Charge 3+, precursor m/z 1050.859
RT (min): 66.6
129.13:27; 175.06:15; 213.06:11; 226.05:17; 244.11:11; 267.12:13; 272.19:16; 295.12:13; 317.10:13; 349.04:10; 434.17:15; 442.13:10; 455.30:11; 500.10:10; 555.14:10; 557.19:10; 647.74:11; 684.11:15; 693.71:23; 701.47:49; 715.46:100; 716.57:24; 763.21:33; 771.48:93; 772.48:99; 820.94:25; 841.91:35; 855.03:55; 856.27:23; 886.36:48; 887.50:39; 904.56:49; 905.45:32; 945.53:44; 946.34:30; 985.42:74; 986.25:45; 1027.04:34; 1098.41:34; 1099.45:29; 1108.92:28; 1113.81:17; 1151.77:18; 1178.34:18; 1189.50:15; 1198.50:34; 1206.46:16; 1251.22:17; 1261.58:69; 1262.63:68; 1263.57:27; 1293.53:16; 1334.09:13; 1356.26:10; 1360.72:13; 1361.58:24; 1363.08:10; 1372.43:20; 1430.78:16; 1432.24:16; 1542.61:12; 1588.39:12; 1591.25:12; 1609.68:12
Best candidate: HLRAQEIAMQNHLPC[Trioxidation]VYLVDSGGANLPR (85%); or none of these (15%)
Modified residues: trioxidation on C15 | Elemental formula: C134H216N42O42S2 | Explained intensity: 37% | Backbone bonds with an ion: 11 of 27 | Measured neutral mass: 3149.555 Da
Ions assigned:
y1: 175.06
y2: 272.19
b12^2+: 715.46
y8: 771.48
y9: 886.36
b16^2+: 945.53
y10: 985.42
y10 isotope: 986.25
b17^2+: 1027.04
y11: 1098.41
y11 isotope: 1099.45
y12: 1261.58
y13: 1360.72
y25^2+: 1372.43
b13: 1542.61

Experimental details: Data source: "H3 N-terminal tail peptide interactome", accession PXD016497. The sample derives from Xenopus laevis. Experimental condition: material: egg extract; extract: biotinylated H3.3 N-terminal tail peptide pull-down, streptavidin beads. Digested with trypsin. How were the spectra acquired? On Orbitrap Fusion, using HCD. MS2 resolution: low (0.5 m/z tolerance).